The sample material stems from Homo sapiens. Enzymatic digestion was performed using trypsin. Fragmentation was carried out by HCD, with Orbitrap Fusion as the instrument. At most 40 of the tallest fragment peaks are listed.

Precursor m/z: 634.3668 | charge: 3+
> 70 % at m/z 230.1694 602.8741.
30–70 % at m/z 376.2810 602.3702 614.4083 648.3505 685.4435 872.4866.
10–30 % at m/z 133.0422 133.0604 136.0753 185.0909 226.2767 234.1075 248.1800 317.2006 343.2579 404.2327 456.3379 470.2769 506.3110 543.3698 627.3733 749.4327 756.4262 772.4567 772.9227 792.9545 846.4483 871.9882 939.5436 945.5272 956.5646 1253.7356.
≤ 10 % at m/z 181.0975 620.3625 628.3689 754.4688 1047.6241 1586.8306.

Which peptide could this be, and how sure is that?
#1 (tmt)-SSPFPTVPTRPEK(tmt) 99%

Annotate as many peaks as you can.
376.28  y1
602.37  y3
956.56  y6
1253.74  y9
627.37  y9++
749.43  y11++
792.95  y12++
317.20  b1
404.23  b2
648.35  b4
846.45  b6
945.53  b7
939.54  y6-NH3
470.28  y6-NH3++
620.36  a4
628.37  precursor-H2O+++
230.17  whole tag

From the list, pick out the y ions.
y1, y3, y6, y9, y11 and y12.